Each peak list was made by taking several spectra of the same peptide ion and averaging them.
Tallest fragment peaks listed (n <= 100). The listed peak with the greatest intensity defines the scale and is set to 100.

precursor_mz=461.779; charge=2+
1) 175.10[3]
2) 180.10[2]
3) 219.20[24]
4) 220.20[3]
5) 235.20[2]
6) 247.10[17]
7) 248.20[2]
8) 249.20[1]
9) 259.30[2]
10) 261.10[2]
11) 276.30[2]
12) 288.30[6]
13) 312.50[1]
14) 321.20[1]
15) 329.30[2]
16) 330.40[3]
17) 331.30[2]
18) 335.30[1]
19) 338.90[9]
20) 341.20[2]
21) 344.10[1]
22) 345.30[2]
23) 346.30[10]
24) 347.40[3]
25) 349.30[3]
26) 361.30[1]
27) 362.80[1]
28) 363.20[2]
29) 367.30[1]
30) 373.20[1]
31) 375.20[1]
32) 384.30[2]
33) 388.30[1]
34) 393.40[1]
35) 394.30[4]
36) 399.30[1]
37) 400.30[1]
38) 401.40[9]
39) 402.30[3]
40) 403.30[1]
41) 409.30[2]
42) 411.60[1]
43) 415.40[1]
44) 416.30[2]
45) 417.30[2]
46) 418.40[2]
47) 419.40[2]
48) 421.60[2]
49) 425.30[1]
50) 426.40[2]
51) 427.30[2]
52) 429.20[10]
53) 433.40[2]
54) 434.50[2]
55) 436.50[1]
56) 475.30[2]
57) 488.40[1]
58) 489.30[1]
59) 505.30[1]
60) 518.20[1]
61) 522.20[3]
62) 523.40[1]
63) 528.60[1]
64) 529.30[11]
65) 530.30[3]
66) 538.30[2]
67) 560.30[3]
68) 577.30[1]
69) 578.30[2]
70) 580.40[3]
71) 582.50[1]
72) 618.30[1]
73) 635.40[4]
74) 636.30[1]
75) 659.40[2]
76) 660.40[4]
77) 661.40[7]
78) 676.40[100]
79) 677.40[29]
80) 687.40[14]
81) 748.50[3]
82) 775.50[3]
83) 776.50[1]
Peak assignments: 175.10 -> y1, 219.20 -> a2, 247.10 -> b2, 288.30 -> y2, 338.90 -> y5(2+), 394.30 -> b3, 401.40 -> y3, 402.30 -> y3 M+1, 522.20 -> b4, 529.30 -> y4, 530.30 -> y4 M+1, 635.40 -> b5, 636.30 -> b5 M+1, 676.40 -> y5, 677.40 -> y5 M+1, 748.50 -> b6, 775.50 -> y6, 776.50 -> y6 M+1
Best candidate: FVFQILR
Reliability: 99%
Could also be: none
Modifications: none
Chemical formula: C46H71N11O9
Monoisotopic mass: 921.5436 Da
Explained intensity: 61%
Protein: Signal transduction histidine-protein kinase BaeS (baeS, P30847)
Organism: Escherichia coli

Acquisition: The biological source of the sample is Escherichia coli. How were the ions fragmented? By CID. Fragment m/z values are accurate only to about 0.5.